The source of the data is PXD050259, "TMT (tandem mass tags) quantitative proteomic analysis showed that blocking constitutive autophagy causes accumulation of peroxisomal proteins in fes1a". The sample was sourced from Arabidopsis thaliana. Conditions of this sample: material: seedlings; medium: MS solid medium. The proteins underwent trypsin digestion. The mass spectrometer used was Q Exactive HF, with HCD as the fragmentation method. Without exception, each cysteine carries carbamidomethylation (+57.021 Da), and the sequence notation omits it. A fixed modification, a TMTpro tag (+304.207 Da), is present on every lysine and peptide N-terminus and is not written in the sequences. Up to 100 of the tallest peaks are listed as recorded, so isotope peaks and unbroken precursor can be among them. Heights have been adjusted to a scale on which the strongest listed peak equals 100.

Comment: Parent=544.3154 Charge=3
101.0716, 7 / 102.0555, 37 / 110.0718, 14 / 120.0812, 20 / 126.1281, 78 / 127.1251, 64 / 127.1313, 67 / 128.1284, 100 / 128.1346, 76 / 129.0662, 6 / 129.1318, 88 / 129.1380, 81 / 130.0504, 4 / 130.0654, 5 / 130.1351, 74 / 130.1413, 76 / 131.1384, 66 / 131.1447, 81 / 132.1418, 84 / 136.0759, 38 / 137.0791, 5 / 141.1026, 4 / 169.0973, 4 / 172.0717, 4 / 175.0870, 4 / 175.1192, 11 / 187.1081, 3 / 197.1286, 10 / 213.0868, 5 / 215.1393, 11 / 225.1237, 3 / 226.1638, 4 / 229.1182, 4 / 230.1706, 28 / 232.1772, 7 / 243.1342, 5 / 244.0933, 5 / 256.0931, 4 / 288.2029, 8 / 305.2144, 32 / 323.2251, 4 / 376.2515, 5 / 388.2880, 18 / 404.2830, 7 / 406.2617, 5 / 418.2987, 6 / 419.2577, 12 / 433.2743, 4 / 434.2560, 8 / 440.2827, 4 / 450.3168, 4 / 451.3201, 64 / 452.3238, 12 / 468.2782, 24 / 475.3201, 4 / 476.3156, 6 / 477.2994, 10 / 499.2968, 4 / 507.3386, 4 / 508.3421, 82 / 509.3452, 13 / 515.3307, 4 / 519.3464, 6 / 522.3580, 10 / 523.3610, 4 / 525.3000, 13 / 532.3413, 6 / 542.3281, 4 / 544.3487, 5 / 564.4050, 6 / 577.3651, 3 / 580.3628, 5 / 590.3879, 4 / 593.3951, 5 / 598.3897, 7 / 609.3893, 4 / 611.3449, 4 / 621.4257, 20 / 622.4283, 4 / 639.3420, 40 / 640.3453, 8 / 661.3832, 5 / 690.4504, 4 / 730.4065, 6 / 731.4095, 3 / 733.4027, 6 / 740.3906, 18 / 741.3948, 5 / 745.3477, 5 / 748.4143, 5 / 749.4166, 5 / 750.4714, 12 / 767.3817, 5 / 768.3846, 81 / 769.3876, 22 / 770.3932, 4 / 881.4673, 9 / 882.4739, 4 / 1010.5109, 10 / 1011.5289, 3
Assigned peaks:
mz,ion
102.0555,Imm-E
126.1281,tag reporter
127.1251,tag reporter
127.1313,tag reporter
128.1284,tag reporter
128.1346,tag reporter
129.1318,tag reporter
129.1380,tag reporter
130.1351,tag reporter
130.1413,tag reporter
131.1384,tag reporter
131.1447,tag reporter
132.1418,tag reporter
136.0759,Imm-Y
137.0791,Imm-Y iso1
172.0717,internal GN
215.1393,internal EI-CO
225.1237,internal EI-H2O
226.1638,y1 2+
243.1342,internal EI
244.0933,internal NE
305.2144,cleaved tag
440.2827,a1
451.3201,y1
452.3238,y1 iso1
468.2782,b1
508.3421,y2
509.3452,y2 iso1
525.3000,b2
611.3449,a3
621.4257,y3
622.4283,y3 iso1
639.3420,b3
640.3453,b3 iso1
740.3906,a4
741.3948,a4 iso1
750.4714,y4
768.3846,b4
769.3876,b4 iso1
770.3932,b4 iso2
881.4673,b5
882.4739,b5 iso1
1010.5109,b6
Best hit: YGNEIEIGK
Probability: 99%
Close rivals: none close
Modifications: only the fixed ones | Calculated monoisotopic mass: 1629.9223 Da | Precursor mass error: +1.3 ppm | Matched intensity: 81% | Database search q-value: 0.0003 | Residues whose order the peaks leave open: none
Further peaks fit a co-eluting peptide: NIESVQGADVYPAAK, charge 4, m/z 543.31; its peaks: y2 522.3580, b2 532.3413, y3 593.3951, b3 661.3832, y4 690.4504, b4 748.4143